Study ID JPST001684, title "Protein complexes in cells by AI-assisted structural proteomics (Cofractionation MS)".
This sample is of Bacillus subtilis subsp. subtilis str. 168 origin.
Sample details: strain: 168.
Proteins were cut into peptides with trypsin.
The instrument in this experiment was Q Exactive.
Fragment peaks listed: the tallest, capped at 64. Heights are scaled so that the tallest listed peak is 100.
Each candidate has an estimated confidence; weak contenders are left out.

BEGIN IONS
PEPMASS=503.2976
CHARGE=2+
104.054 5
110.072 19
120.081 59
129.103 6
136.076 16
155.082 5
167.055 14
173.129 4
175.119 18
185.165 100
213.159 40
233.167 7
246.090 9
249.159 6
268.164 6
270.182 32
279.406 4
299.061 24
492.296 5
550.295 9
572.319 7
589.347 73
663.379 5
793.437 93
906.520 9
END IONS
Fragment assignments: 120.08 -> imm(F), 155.08 -> internal PG, 175.12 -> y1, 185.17 -> a2, 213.16 -> b2, 268.16 -> internal PGI, 270.18 -> b3, 492.30 -> y4, 572.32 -> y5-NH3, 589.35 -> y5, 793.44 -> y7, 906.52 -> y8
Possible identities:
#1 VLGFPGIFR, 99%
Modifications: none; Monoisotopic mass: 1004.5807 Da; Precursor mass error: -0.1 ppm; Intensity explained: 77%; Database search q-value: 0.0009; Species: Bacillus subtilis; Measured neutral mass: 1004.581 Da; Cleavage: one end was not made by the enzyme